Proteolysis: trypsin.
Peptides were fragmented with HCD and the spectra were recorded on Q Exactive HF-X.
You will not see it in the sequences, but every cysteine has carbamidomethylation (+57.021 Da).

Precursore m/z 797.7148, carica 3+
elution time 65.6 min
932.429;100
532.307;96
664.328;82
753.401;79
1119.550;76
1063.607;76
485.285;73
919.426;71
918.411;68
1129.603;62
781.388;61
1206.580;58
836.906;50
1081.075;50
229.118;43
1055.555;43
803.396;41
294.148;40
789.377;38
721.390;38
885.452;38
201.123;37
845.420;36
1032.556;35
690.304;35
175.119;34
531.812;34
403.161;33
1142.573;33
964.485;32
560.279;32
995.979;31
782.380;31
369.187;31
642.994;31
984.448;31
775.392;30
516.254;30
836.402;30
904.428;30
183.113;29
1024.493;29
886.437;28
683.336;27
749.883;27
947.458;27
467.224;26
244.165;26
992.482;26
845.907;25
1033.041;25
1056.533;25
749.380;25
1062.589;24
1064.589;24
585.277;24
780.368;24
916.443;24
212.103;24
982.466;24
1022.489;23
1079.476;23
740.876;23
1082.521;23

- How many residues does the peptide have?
  The peptide is 22 residues long.

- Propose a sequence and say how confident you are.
  IDDGPGFQGANISPHYDSLLM(ox)K - 99%

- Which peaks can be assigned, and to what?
  201.123: a2
212.103: internal GPG
229.118: b2
294.148: y2
560.279: y9 2+
683.336: y19 3+
781.388: y14 2+
836.402: y15-H2O 2+
836.906: y15-NH3 2+
845.420: y15 2+
947.458: y17 2+
984.448: b19-NH3 2+
995.979: y18 2+
1022.489: y8
1024.493: y19 2+
1055.555: y9-CH4SO
1119.550: y9
1206.580: y10